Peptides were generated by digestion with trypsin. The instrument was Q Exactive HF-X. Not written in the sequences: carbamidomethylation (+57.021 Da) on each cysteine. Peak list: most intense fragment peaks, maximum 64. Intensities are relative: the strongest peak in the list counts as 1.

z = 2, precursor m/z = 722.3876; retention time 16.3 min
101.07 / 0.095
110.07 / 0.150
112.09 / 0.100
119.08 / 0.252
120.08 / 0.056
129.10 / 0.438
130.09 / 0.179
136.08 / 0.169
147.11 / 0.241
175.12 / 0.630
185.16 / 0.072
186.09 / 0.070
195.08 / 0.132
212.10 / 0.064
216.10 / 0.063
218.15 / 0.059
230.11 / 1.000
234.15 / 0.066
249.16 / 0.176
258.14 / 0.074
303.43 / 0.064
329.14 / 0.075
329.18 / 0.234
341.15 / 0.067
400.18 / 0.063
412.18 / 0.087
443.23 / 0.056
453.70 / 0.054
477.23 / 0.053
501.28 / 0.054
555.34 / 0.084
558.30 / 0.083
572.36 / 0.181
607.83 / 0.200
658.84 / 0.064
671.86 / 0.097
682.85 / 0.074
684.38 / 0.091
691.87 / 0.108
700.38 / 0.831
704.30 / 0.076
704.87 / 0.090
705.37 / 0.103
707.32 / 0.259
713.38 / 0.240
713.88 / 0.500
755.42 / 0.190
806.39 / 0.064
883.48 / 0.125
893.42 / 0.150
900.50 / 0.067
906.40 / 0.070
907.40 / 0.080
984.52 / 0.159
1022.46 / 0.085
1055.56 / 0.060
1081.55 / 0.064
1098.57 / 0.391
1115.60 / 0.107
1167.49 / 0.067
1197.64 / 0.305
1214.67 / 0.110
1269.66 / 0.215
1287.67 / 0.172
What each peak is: 175.12 [y(1) +R] | 572.36 [y(4) +QLR] | 1115.60 [y(9)] | 558.30 [y(9)^2+] | 1214.67 [y(10) +V] | 607.83 [y(10)^2+] | 671.86 [y(11)^2+ +Q] | 230.11 [b(2) +TQ] | 329.18 [b(3) +V] | 1269.66 [b(11)] | 555.34 [y(4)-NH3] | 1098.57 [y(9)-NH3] | 1197.64 [y(10)-NH3] | 212.10 [b(2)-H2O] | 713.38 [precursor-H2O^2+] | 713.88 [precursor-NH3^2+] | 101.07 [imm Q] | 112.09 [imm R-NH3]
Top hit: TQVDTQAQQLRR (confidence 90%)
PTMs: none; Error: +1.1 ppm; Matched intensity: 44%; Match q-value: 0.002; Observed mass: 1442.761 Da; Order not fixed by the main ion series: D4-Q8, Q9-R11